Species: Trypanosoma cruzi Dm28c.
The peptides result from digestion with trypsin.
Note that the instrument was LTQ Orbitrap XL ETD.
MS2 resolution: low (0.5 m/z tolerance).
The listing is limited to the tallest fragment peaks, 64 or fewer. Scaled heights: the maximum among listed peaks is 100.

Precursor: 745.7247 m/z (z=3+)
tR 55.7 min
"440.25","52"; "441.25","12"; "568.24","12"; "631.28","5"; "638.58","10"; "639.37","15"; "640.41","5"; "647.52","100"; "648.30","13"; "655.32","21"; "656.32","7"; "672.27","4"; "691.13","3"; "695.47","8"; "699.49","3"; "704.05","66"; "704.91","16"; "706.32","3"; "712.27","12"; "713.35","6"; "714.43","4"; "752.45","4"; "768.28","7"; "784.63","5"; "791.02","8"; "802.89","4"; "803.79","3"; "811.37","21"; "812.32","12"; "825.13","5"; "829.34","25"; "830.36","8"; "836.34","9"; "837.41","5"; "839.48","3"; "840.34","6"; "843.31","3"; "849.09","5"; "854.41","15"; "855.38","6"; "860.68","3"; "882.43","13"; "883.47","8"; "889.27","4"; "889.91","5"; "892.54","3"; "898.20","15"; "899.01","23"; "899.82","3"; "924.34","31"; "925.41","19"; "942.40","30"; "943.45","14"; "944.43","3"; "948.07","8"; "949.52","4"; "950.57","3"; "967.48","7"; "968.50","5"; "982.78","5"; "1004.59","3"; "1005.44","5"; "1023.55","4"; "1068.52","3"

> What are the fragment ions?
647.52: y12 2+
704.05: y13 2+
440.25: y4
942.40: b9
829.34: b8
655.32: y6
811.37: b8-H2O
943.45: b9 M+1
882.43: y8
441.25: y4 M+1
568.24: y5
812.32: b8-H2O M+1
712.27: b7-H2O
830.36: b8 M+1
883.47: y8 M+1
656.32: y6 M+1
713.35: b7-H2O M+1
631.28: b6
802.89: y15 2+
1068.52: y10

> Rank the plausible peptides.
{"ATVDEDVVLPQSVNLSQPAPR": "high, 99%"}